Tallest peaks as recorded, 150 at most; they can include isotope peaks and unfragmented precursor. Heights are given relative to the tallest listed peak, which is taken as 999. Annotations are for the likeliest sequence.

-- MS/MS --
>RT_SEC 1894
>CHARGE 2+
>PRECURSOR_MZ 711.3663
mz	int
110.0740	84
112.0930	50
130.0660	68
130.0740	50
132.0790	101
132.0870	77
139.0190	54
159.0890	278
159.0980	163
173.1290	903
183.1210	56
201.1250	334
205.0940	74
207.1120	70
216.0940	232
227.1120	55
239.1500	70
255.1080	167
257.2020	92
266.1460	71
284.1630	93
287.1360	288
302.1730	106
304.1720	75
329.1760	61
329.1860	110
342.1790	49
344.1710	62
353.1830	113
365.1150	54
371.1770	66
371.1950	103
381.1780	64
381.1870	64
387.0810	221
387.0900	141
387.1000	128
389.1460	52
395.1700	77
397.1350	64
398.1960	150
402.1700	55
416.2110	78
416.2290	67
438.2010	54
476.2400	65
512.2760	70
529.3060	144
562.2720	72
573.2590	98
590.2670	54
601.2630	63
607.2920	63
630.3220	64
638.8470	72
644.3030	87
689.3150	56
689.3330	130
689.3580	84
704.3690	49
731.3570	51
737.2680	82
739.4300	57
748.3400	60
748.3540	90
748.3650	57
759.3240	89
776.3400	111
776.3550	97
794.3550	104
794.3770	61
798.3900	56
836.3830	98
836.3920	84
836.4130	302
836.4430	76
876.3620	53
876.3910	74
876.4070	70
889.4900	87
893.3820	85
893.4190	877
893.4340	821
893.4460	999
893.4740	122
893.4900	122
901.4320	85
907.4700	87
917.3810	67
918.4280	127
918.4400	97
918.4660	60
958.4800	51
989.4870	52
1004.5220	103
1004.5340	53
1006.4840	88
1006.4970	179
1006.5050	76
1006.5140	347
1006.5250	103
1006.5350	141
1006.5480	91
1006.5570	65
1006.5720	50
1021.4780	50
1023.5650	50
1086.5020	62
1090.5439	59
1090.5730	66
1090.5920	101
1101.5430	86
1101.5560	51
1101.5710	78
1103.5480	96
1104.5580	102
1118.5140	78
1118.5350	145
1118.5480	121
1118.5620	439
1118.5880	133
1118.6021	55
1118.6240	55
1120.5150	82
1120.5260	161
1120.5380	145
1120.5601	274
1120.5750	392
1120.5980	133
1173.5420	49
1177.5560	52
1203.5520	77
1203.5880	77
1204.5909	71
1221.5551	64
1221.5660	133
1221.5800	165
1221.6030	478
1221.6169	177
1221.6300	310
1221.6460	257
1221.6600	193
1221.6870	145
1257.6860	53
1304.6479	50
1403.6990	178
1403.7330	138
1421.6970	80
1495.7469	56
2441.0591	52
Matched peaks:
| m/z | ion |
|---|---|
| 304.1720 | y2 +WV |
| 689.3330 | y5 +RDN |
| 836.4130 | y6 +F |
| 893.4190 | y7 +G |
| 1006.5140 | y8 +L |
| 1120.5601 | y9 +N |
| 1221.6030 | y10 +T |
| 201.1250 | b2 +SI |
| 302.1730 | b3 +T |
| 416.2110 | b4 +N |
| 529.3060 | b5 +L |
| 889.4900 | b8 +GFR |
| 1004.5220 | b9 +D |
| 1118.5620 | b10 +N |
| 1304.6479 | b11 +W |
| 876.4070 | y7-NH3 |
| 989.4870 | y8-NH3 |
| 1103.5480 | y9-NH3 |
| 1203.5880 | y10-H2O |
| 284.1630 | b3-H2O |
| 398.1960 | b4-H2O |
| 512.2760 | b5-NH3 |
| 1101.5430 | b10-NH3 |
| 644.3030 | b11-NH3^2 |
| 173.1290 | a2 |
| 1090.5730 | a10 |
| 329.1860 | int(ITN) |
| 159.0890 | W immonium |
| 1104.5580 | y9-NH3 iso1 |
| 1204.5909 | y10-H2O iso1 |
Peptide: SITNLGFRDNWV
Estimated probability: 0.99
PTMs: none; Molecular formula: C64H96N18O19; Precursor mass error: +5.7 ppm; Bond coverage: 10 of 11; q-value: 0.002; Organism: Homo sapiens; Measured neutral mass: 1420.718 Da; Residues the ladder does not order: S1-I2

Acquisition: Sampled organism(s): Homo sapiens. The sample: run type: fraction series; strain: IHW09063; material: HLA-homozygous B lymphoblastoid cells; medium: RPMI with 15% fetal bovine serum and sodium pyruvate; extract: HLA-DQ-bound peptides (SPVL3 antibody affinity eluate); fraction: RP-HPLC fraction 24. Digestion enzyme: none used. Instrument | TripleTOF 5600.